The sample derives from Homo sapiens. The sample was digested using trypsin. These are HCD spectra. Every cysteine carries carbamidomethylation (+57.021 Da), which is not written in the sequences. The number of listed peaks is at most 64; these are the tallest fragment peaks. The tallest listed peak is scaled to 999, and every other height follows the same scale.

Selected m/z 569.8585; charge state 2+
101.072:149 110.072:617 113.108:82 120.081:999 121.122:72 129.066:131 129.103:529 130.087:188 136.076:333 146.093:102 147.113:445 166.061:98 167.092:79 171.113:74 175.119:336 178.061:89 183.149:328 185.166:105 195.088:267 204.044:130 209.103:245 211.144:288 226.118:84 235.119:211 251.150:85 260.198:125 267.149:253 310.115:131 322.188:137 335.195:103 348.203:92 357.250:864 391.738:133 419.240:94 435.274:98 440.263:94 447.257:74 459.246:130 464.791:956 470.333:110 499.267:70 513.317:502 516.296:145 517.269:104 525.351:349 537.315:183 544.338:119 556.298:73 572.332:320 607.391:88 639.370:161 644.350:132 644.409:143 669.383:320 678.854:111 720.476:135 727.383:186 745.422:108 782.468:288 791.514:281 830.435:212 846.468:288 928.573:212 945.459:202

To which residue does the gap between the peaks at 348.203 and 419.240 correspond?
The separation is 71.037, consistent with alanine (A) at residue mass 71.037.

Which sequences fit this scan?
LPHALHIPLK - high, 99%

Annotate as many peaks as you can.
immonium H 110.072
y1-H2O 129.103
y1-NH3 130.087
y1 147.113
a2 183.149
int HA 209.103
b2 211.144
int PH 235.119
int LH 251.150
y2 260.198
int HAL 322.188
b6++ 335.195
b3 348.203
y3 357.250
b7++ 391.738
b4 419.240
int ALHI 435.274
b8++ 440.263
int HALH 459.246
y8++ 464.791
y4 470.333
y9++ 513.317
int PHALH 556.298
y5 607.391
b6 669.383
y6 720.476
b7 782.468
y7 791.514
y8 928.573

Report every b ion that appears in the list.
b2, b3, b4, b6, b7 and b8.

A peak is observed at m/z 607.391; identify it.
The identity of the m/z 607.391 peak is y5: the last 5 residues (HIPLK), charge 1+.

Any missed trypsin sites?
None present.